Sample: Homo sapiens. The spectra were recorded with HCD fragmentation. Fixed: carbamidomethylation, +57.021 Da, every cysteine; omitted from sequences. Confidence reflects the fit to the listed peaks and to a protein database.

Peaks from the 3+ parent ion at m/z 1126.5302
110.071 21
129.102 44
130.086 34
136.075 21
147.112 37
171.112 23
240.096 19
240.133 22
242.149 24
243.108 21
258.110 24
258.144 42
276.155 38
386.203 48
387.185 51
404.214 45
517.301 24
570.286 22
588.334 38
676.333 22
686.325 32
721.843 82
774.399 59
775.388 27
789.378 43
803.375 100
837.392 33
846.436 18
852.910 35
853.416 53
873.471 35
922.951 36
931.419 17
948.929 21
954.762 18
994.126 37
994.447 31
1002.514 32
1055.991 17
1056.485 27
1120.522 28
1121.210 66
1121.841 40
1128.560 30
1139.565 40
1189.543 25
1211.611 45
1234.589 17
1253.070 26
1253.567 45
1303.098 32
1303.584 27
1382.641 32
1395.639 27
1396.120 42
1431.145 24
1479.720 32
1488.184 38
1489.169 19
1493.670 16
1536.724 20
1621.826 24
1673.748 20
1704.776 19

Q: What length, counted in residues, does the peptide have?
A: Number of residues: 29.

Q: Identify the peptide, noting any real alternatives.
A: VAIDAGYRHIDCAYVYQNEHEVGEAIQEK
Certainty: 0.99
Other contenders: nothing close

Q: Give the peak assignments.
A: 803.375 -> b_14 2+, 721.843 -> b_13 2+, 774.399 -> y_7, 853.416 -> b_15 2+ isotope, 387.185 -> y_3-NH3, 386.203 -> y_3-H2O, 404.214 -> y_3, 1211.611 -> b_11, 1253.567 -> b_21 2+ isotope, 129.102 -> y_1-H2O, 258.144 -> y_2-H2O, 1139.565 -> y_10, 276.155 -> y_2, 588.334 -> y_5, 147.112 -> y_1, 873.471 -> y_8, 852.910 -> b_15 2+, 130.086 -> y_1-NH3, 837.392 -> y_14 2+, 686.325 -> b_12 2+, 1382.641 -> y_12, 1002.514 -> y_9, 1120.522 -> precursor-H2O 3+, 1395.639 -> b_24 2+, 1253.070 -> b_21 2+, 1189.543 -> y_20-NH3 2+, 258.110 -> int QE, 1431.145 -> b_25 2+, 242.149 -> int IQ, 517.301 -> y_4, 171.112 -> b_2, 570.286 -> y_10 2+, 136.075 -> imm Y, 110.071 -> imm H, 243.108 -> int QN, 240.096 -> int QE-H2O, 846.436 -> b_8, 1493.670 -> y_13-NH3

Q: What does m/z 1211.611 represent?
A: The peak at m/z 1211.611 is the ion b_11, which here means the first 11 residues (VAIDAGYRHID), charge 1+.

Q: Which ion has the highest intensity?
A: Identity of m/z 803.375: b_14 2+ - the first 14 residues (VAIDAGYRHIDCAY), charge 2+.